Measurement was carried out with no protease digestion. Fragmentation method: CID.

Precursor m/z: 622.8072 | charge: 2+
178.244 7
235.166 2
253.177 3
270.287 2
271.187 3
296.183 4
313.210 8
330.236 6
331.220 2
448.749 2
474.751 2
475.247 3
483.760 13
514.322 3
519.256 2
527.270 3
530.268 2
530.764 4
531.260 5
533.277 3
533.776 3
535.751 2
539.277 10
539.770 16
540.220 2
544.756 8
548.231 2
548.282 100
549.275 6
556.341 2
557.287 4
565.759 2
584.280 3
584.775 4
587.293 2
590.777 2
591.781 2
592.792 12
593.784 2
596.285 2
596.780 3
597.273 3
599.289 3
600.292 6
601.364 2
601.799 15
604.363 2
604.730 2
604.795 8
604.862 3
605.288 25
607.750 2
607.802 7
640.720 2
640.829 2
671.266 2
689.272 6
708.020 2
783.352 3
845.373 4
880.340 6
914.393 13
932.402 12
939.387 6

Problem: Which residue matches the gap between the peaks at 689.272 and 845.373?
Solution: A residue mass of 156.101, that of arginine (R), matches the observed gap of 156.101.

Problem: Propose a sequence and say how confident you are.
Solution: RRSRHSWEM (99%)

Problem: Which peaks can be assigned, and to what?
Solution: b2-NH3 = 296.183, b2 = 313.210, b7-H2O²⁺ = 474.751, b7-NH3²⁺ = 475.247, b7²⁺ = 483.760, y8-H2O²⁺ = 535.751, b8-H2O²⁺ = 539.277, b8-NH3²⁺ = 539.770, internal-HSWE = 540.220, y8²⁺ = 544.756, b8²⁺ = 548.282, b4 = 556.341, y5-H2O = 671.266, y5 = 689.272, y6 = 845.373, y7-H2O = 914.393, y7 = 932.402

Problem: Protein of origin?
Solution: NKG2-D type II integral membrane protein (KLRK1, P26718), residues 7 to 15.

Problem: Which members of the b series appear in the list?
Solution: b2, b4, b7 and b8.

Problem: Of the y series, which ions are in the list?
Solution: y5, y6, y7 and y8.